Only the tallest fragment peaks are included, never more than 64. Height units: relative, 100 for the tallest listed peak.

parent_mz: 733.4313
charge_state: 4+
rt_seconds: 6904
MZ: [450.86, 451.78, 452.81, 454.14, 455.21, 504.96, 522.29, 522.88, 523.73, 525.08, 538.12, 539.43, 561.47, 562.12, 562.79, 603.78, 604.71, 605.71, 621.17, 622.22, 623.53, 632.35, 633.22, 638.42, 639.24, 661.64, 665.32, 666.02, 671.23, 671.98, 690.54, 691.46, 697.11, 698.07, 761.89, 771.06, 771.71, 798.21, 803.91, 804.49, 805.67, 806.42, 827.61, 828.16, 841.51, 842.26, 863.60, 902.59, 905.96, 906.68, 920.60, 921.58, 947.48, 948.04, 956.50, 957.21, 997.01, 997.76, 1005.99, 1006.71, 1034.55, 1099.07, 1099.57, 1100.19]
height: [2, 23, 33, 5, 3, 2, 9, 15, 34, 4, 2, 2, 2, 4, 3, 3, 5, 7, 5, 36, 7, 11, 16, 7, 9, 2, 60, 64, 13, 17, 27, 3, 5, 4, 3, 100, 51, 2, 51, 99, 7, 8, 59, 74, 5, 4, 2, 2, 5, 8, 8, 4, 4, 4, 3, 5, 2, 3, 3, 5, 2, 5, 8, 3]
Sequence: (tmtpro)-K(tmtpro)DADAVLAAFAETVGEIVAK(tmtpro)
Estimated probability: 90%
Error: +0.5 ppm | Share of listed intensity explained: 5% | Bond coverage: 7 of 19 | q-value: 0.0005 | Protein match: DNA-binding protein HU 1 (KY5_3107c, A0A291Q9G9) | Protein positions: 19-38 | Species: Streptomyces formicae | Measured neutral mass: 2929.696 Da | Order not shown by the fragments: K1-F10, E12-T13, I17-V18, A19-K20
Annotated peaks: 522.29 -> y2, 863.60 -> y5, 920.60 -> y6, 806.42 -> b10 2+, 841.51 -> b11 2+, 956.50 -> b13 2+, 1099.07 -> b16 2+, 921.58 -> y6 13C

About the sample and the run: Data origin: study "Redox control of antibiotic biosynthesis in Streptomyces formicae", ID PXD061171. Taxon: Streptomyces formicae. Conditions of this sample: material: whole-cell biomass; medium: SFM agar; time: 5 days growth. The digest was prepared with trypsin. Fragmentation was carried out by CID, with Orbitrap Eclipse as the instrument. Fragment masses are of low resolution, good to about 0.5 m/z.